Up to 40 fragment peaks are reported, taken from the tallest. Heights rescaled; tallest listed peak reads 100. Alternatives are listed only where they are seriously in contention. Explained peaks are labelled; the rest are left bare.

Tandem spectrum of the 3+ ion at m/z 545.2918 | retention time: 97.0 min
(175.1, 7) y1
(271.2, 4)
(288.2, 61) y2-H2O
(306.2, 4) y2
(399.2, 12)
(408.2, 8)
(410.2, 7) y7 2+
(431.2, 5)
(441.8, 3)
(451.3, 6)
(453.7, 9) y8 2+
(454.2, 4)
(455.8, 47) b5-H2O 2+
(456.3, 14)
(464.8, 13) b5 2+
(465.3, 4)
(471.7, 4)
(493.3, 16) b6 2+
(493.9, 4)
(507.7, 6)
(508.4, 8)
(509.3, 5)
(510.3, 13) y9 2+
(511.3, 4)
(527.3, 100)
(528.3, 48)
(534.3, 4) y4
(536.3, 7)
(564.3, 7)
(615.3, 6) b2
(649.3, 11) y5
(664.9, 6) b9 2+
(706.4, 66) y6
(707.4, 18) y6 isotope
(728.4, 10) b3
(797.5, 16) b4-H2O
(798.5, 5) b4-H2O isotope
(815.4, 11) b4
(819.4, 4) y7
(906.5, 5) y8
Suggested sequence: (tmtpro)-FYLSLGDDLMR, probability 99%
PTMs: a TMTpro tag on the N-terminus
Formula: C68[13C]7H117N15[15N]2O21S
Monoisotopic mass: 1632.8506 Da
Explained intensity: 57%
Source protein: Protein translocase subunit SecA (secA, A0A291Q9L4)
Neutral mass: 1632.854 Da
Stretches of unproven order: F1-Y2, D8-L9

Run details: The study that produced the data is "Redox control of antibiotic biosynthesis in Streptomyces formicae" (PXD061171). Sample species: Streptomyces formicae. Experimental condition: material: whole-cell biomass; medium: SFM agar; time: 5 days growth. Protease for the digest: trypsin. MS/MS on Orbitrap Eclipse, fragmentation by CID. Low-resolution MS/MS; allow 0.5 m/z on fragment masses.